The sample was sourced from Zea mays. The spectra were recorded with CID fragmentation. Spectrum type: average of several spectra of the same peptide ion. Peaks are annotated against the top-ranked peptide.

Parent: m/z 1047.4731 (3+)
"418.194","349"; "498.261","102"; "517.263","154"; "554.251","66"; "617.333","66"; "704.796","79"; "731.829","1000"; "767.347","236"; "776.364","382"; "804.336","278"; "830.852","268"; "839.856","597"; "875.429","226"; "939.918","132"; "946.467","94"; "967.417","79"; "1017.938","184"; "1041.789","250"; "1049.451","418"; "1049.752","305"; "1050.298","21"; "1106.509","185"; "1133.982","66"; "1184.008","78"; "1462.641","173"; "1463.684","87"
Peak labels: 418.19 (y4); 517.26 (y5 +V); 776.36 (y7 +C(+57.02)V); 875.43 (y8 +V); 946.47 (y9 +A); 1106.51 (y10 +C(+57.02)); 1462.64 (y14); 731.83 (y14++); 767.35 (y15++ +A); 939.92 (y18++ +DET); 498.26 (b6); 804.34 (b15++); 839.86 (b16++ +A); 967.42 (b19++ +PTG); 1017.94 (b20++ +T); 830.85 (b16-H2O++); 1041.79 (p-NH3+++)
Proposed sequence: AQAAGVTAHYYEDETAPTGTC(+57.02)AVC(+57.02)VVGGER [90%]
Modified residues: carbamidomethylation on C21 and carbamidomethylation on C24 | Calculated monoisotopic mass: 3139.3975 Da | Matched intensity: 80% | Cleavages seen: 11 of 29